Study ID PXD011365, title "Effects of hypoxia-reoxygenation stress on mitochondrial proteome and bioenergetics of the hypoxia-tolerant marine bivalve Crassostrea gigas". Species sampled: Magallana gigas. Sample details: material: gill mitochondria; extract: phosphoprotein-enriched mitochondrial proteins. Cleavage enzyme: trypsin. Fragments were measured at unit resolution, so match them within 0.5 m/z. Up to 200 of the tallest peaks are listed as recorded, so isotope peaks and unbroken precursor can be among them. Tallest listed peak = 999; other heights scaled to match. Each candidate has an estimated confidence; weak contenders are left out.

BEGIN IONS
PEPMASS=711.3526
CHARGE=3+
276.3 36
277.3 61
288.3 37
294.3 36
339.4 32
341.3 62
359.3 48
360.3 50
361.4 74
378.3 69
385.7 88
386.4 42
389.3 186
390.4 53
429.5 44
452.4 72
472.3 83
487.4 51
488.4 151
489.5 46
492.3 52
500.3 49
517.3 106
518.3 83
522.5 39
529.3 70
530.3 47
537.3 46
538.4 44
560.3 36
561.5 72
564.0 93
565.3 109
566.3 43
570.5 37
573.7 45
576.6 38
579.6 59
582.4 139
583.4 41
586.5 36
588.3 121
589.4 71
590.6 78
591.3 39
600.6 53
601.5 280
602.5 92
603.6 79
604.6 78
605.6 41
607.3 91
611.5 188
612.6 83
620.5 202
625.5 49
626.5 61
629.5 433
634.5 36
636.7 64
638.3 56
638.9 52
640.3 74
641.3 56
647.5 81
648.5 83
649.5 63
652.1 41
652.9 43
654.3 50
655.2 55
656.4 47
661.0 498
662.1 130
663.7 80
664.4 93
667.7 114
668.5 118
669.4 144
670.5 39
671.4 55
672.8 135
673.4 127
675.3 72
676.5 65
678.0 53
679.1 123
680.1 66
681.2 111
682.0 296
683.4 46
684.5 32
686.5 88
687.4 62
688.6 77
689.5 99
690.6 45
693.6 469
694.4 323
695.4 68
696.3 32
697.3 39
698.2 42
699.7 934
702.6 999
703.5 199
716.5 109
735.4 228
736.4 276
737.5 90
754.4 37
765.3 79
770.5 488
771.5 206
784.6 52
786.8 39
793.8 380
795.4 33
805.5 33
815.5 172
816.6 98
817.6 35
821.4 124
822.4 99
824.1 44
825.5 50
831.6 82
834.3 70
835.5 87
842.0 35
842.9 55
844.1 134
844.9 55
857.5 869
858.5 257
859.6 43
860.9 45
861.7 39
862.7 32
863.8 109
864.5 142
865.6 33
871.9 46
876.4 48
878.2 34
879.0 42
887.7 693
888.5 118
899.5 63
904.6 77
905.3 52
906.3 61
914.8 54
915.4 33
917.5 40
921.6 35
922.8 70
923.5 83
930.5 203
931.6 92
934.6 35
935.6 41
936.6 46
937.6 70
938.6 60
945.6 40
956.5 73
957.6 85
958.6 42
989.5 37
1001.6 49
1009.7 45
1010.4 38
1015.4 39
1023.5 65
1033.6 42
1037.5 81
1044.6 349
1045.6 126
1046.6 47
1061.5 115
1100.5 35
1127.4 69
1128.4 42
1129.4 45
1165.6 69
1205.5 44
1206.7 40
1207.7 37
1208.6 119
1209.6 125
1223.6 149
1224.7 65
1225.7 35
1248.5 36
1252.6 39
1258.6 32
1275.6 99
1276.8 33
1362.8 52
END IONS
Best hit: [+42.0106]-ASSASTGVETAATVSPSNPSLR (0.99)
Modifications: acetylation on the N-terminus; Chemical formula: C87H146N26O36; Calculated mass: 2131.0393 Da; Mass error: -1.6 ppm; Share of listed intensity explained: 20%; Backbone bonds with an ion: 8 of 21; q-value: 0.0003
Annotation:
m/z 472.3: y4
m/z 629.5: b14-H2O(2+)
m/z 673.4: y6
m/z 682.0: b15(2+)
m/z 770.5: y7
m/z 771.5: y7 isotope
m/z 793.8: y16(2+)
m/z 844.1: y17(2+)
m/z 857.5: y8
m/z 858.5: y8 isotope
m/z 887.7: y18(2+)
m/z 956.5: y9
m/z 1275.6: b14